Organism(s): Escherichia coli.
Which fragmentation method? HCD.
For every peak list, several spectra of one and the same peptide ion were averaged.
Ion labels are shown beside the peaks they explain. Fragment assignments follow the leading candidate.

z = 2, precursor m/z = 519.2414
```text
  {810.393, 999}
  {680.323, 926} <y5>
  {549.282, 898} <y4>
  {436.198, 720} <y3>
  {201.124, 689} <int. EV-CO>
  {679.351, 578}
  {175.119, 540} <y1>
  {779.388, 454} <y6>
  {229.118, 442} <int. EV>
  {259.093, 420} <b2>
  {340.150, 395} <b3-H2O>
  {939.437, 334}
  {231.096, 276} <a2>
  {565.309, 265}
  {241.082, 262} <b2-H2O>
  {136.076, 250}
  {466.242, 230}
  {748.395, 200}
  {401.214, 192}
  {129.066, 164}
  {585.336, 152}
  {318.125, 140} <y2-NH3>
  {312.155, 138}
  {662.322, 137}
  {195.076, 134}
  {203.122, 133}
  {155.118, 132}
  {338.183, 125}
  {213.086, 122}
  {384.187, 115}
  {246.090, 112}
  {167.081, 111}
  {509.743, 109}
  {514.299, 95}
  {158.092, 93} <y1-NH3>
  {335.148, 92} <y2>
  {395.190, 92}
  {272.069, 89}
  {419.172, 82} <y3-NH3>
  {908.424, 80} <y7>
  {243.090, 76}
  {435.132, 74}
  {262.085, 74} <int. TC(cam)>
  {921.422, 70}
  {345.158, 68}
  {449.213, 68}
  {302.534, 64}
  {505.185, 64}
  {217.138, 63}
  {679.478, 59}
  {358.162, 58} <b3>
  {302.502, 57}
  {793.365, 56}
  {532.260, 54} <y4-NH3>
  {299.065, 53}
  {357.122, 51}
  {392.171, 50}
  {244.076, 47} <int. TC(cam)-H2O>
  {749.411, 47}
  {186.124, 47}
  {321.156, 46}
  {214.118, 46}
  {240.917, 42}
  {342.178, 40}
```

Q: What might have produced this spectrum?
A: EEVMLTC(cam)R
Probability correct: 99%
Alternatives: none close